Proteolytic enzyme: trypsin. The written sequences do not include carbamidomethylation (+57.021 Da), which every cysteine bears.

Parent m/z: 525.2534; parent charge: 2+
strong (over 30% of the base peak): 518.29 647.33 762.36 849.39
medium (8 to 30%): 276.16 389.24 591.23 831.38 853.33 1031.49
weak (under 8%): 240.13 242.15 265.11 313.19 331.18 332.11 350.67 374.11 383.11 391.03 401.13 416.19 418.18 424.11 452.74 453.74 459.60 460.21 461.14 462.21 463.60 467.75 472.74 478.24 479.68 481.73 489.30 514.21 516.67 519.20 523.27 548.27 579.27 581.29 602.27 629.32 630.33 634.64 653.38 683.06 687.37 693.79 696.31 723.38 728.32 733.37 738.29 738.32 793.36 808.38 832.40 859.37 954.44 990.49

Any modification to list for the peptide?
Negative.

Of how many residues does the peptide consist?
Residues: 9.

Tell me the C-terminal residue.
The residue is arginine (R).

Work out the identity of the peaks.
276.16 y2, 332.11 internal SDE, 374.11 internal DEE, 389.24 y3, 416.19 y7-H2O²⁺, 461.14 internal SDEE, 481.73 y8²⁺, 514.21 b5-H2O, 518.29 y4, 629.32 y5-H2O, 647.33 y5, 762.36 y6, 831.38 y7-H2O

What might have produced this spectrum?
  SLSDEELTR - 0.99